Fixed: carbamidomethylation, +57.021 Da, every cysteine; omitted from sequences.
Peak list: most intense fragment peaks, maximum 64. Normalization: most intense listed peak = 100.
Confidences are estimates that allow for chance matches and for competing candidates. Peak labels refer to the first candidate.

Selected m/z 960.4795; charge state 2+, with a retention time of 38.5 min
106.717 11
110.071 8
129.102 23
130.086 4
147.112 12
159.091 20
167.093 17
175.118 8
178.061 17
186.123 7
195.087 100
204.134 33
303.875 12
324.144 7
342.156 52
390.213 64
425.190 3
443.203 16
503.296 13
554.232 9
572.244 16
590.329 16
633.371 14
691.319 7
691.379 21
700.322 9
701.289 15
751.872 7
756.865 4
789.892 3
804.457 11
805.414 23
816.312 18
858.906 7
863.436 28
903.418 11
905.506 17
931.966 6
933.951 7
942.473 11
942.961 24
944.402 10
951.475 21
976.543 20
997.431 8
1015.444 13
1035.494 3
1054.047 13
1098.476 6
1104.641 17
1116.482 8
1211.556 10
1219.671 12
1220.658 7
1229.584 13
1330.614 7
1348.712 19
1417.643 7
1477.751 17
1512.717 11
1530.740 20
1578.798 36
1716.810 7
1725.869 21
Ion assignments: y1 +K 147.112, y2 +G 204.134, y3 +W 390.213, y4 +L 503.296, y5 +S 590.329, y6 +T 691.379, y7 +I 804.457, y8 +T 905.506, y9 +A 976.543, y10 +K 1104.641, y11 +D 1219.671, y12 +E 1348.712, y13 +E 1477.751, y14 +T 1578.798, y15 +F 1725.869, y15²⁺ 863.436, y16²⁺ +H 931.966, b2 +GH 195.087, b3 +F 342.156, b4 +T 443.203, b5 +E 572.244, b6 +E 701.289, b7 +D 816.312, b8 +K 944.402, b9 +A 1015.444, b10 +T 1116.482, b11 +I 1229.584, b12 +T 1330.614, b13 +S 1417.643, b14 +L 1530.740, b15 +W 1716.810, b15²⁺ 858.906, y1-H2O 129.102, y1-NH3 130.086, y2-H2O 186.123, b3-H2O 324.144, b4-H2O 425.190, b5-H2O 554.232, b9-H2O 997.431, b10-H2O 1098.476, b11-H2O 1211.556, b13-H2O²⁺ 700.322, b14-H2O 1512.717, b14-H2O²⁺ 756.865, a2 167.093, p-H2O²⁺ 951.475, imm H 110.071, imm W 159.091
Best hit: GHFTEEDKATITSLWGK (0.99)
PTMs: none | Chemical formula: C86H130N22O28 | Calculated monoisotopic mass: 1918.9425 Da | Cleavages seen: 16 of 16 | Precursor neutral mass: 1918.944 Da

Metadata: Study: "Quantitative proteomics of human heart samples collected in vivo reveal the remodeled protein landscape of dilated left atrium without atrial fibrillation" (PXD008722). organism=Homo sapiens. Conditions of this sample: material: right atrium biopsy; clinical group: mitral valve regurgitation; fraction: 9. Proteolysis was carried out with trypsin. The instrument was Q Exactive, and the fragmentation method was HCD.